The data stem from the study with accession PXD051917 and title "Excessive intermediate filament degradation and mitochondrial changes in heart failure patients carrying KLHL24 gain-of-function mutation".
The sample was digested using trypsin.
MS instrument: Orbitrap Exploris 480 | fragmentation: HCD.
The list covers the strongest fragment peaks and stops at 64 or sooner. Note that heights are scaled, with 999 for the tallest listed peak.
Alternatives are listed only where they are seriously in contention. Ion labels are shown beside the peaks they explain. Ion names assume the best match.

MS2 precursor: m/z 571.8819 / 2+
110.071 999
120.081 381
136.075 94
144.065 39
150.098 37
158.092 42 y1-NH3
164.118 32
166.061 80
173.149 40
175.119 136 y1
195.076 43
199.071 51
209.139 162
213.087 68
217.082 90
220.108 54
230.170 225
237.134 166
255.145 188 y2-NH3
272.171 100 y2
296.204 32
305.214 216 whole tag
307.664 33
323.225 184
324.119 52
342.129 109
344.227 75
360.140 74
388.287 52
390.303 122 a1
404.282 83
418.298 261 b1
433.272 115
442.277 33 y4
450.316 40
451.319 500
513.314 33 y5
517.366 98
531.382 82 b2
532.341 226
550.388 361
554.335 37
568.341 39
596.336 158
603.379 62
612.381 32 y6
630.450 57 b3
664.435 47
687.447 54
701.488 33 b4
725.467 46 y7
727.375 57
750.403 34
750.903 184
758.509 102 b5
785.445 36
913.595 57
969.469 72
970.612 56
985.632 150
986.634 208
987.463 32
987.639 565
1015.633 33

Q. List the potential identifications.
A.
1. [TMTpro]-LIVAGLPR (99%)